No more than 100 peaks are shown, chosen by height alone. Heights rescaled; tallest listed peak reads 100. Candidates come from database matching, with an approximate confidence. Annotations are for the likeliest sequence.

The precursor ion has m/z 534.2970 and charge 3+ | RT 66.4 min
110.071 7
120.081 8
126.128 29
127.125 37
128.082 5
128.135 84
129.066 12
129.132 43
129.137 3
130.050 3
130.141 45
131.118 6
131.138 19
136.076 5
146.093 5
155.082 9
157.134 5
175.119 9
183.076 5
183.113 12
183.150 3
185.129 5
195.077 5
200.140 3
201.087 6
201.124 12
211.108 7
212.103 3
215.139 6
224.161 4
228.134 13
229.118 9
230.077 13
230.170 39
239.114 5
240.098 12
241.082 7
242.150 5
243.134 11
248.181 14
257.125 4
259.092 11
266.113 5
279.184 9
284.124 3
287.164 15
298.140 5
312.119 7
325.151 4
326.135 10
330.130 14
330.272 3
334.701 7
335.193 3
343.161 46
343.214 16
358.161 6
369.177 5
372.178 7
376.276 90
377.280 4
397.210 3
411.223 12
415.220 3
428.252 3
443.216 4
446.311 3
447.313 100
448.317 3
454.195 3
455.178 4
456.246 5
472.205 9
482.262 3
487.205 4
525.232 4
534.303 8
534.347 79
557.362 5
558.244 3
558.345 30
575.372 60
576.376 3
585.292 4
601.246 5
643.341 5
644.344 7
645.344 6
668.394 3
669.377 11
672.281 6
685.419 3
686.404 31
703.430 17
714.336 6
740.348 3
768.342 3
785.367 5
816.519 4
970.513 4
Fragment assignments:
126.128,reporter
127.125,reporter
128.135,reporter
129.132,reporter
129.137,reporter
130.141,reporter
131.138,reporter
157.134,internal-AL-CO
183.076,internal-EA-H2O
185.129,internal-AL
200.140,a2
201.087,internal-EA
201.124,internal-DL-CO
211.108,b2-NH3
215.139,internal-LE-CO
224.161,y2^2+
228.134,b2
229.118,internal-DL
230.077,internal-ND
230.170,cleaved tag
241.082,internal-EE-H2O
242.150,internal-LQ
243.134,internal-LE
257.125,internal-QQ
259.092,internal-EE
312.119,internal-EEA-H2O
325.151,b3-H2O
326.135,b3-NH3
330.130,internal-EEA
343.161,b3
358.161,internal-DLE
372.178,internal-LEE
376.276,y1
377.280,y1 isotope
428.252,a4
443.216,internal-LEEA
447.313,y2
448.317,y2 isotope
456.246,b4
472.205,internal-NDLE
487.205,internal-DLEE
557.362,y3-H2O
558.345,y3-NH3
575.372,y3
576.376,y3 isotope
585.292,b5
685.419,y4-H2O
686.404,y4-NH3
703.430,y4
714.336,b6
768.342,b7-NH3
785.367,b7
816.519,y5
Call: LNDLEEALQQAK(+229.16)
Conf.: 0.99
Molecular formula: C66[13C]4H118N17[15N]O24
Theoretical neutral mass: 1599.8671 Da
Mass error: +1.3 ppm
Intensity explained: 71%
Bond coverage: 10 of 11
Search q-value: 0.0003
Protein match: Keratin, type II cytoskeletal 2 epidermal (KRT2, P35908)
Location: 442-453
Observed mass: 1599.869 Da
Order not fixed by the main ion series: L1-N2

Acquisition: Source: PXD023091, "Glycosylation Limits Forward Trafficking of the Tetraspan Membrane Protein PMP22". Biological source: Homo sapiens. Recorded for this sample: strain: HEK293; material: cell lysate; treatment: anti-myc co-immunoprecipitation (PMP22 bait); extract: anti-myc immunoprecipitate; method: TMT 6-plex, MudPIT LC-MS/MS. For digestion, trypsin was used. Acquired with HCD fragmentation.